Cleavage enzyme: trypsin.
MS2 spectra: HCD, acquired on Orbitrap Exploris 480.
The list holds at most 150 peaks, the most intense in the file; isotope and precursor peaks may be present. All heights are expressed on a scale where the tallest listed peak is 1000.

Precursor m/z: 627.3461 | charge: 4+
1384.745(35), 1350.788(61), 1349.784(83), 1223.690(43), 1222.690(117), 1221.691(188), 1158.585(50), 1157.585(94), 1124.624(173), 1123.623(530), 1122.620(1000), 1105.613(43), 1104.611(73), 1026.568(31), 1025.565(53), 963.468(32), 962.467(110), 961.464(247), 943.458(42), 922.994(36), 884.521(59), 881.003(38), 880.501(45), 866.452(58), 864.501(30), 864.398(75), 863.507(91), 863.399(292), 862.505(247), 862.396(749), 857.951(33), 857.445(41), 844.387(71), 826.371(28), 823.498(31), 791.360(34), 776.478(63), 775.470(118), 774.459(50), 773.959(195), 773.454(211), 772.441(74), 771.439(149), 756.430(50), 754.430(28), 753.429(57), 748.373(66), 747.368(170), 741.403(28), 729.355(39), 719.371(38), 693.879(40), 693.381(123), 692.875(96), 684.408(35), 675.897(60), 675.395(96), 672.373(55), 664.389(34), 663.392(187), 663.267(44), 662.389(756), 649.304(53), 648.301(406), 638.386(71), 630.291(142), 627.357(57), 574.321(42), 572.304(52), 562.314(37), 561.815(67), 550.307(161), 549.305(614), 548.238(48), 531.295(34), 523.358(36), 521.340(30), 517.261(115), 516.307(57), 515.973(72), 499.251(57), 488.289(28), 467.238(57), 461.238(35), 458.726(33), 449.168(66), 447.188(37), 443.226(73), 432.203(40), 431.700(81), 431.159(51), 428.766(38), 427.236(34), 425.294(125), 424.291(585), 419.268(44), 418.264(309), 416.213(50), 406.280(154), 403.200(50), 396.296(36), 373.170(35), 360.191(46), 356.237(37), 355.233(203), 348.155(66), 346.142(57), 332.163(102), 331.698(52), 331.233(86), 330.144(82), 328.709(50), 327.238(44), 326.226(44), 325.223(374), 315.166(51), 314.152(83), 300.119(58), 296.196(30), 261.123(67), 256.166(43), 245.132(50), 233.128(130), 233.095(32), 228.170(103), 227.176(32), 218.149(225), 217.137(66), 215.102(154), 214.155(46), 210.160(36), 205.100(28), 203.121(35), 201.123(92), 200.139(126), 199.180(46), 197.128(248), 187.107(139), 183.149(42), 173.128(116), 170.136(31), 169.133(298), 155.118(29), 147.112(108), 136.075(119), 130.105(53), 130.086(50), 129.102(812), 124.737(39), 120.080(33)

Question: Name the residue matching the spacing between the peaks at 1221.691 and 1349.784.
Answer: Subtraction gives 128.093, which matches the residue mass of lysine (K) (128.095).

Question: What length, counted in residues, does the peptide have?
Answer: It contains 23 residues.

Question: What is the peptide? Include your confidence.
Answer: AKDTTMVDVPVKVPYSILMSLAK [very strong, 99%]

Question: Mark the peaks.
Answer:
147.112,y1
218.149,y2
331.233,y3
418.264,y4
549.305,y5
662.389,y6
331.698,y6 2+
775.470,y7
862.505,y8
1025.565,y9
1122.620,y10
561.815,y10 2+
1221.691,y11
1349.784,y12
675.395,y12 2+
773.454,y14 2+
515.973,y14 3+
880.501,y16 2+
200.139,b2
315.166,b3
416.213,b4
517.261,b5
648.301,b6
747.368,b7
862.396,b8
431.700,b8 2+
961.464,b9
1157.585,b11
1384.745,b13
692.875,b13 2+
741.403,b14 2+
866.452,b16 2+
922.994,b17 2+
129.102,y1-H2O
130.086,y1-NH3
201.123,y2-NH3
531.295,y5-H2O
1104.611,y10-H2O
499.251,b5-H2O
630.291,b6-H2O
729.355,b7-H2O
844.387,b8-H2O
943.458,b9-H2O
857.445,b16-H2O 2+
719.371,a7
169.133,internal VP-CO
187.107,internal VD-CO
197.128,internal VP
199.180,internal IL-CO
205.100,internal TM-CO
215.102,internal VD
217.137,internal LM-CO
227.176,internal IL
228.170,internal VK
233.095,internal TM
233.128,internal PY-CO
245.132,internal LM
261.123,internal PY
296.196,internal VPV
314.152,internal TMV-H2O
325.223,internal PVK
327.238,internal VKV
330.144,internal PYS-H2O
332.163,internal TMV
346.142,internal MVD
348.155,internal PYS
360.191,internal VPY
403.200,internal MSLA
424.291,internal VPVK
447.188,internal TMVD
449.168,internal DTTM
461.238,internal PYSI
488.289,internal KVPY
521.340,internal PVKVP
574.321,internal PYSIL
684.408,internal PVKVPY
136.075,imm(Y)
130.105,y1-H2O M+1
170.136,internal VP-CO M+1
326.226,internal PVK M+1
419.268,y4 M+1
425.294,internal VPVK M+1
432.203,b8 2+ M+1
516.307,y14 3+ M+1
550.307,y5 M+1
562.314,y10 2+ M+1
649.304,b6 M+1
663.392,y6 M+1
664.389,y6 M+2
675.897,y12 2+ M+1
693.381,b13 2+ M+1
693.879,b13 2+ M+2
748.373,b7 M+1
773.959,y14 2+ M+1
774.459,y14 2+ M+2
776.478,y7 M+1
857.951,b16-H2O 2+ M+1
863.399,b8 M+1
863.507,y8 M+1
864.398,b8 M+2
881.003,y16 2+ M+1
962.467,b9 M+1
963.468,b9 M+2
1026.568,y9 M+1
1105.613,y10-H2O M+1
1123.623,y10 M+1
1124.624,y10 M+2
1158.585,b11 M+1
1222.690,y11 M+1
1223.690,y11 M+2
1350.788,y12 M+1

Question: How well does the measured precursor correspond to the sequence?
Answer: Against the calculated m/z of 627.3469, the error is -1.3 ppm.

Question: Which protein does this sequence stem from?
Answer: Seed maturation protein PM22 (PM22, Q9XER5, Glycine max), residues 84 to 106.

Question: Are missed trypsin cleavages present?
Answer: The enzyme failed to cut after K2 and K12, giving a count of 2.

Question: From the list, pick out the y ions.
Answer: y1, y2, y3, y4, y5, y6, y7, y8, y9, y10, y11, y12, y14 and y16.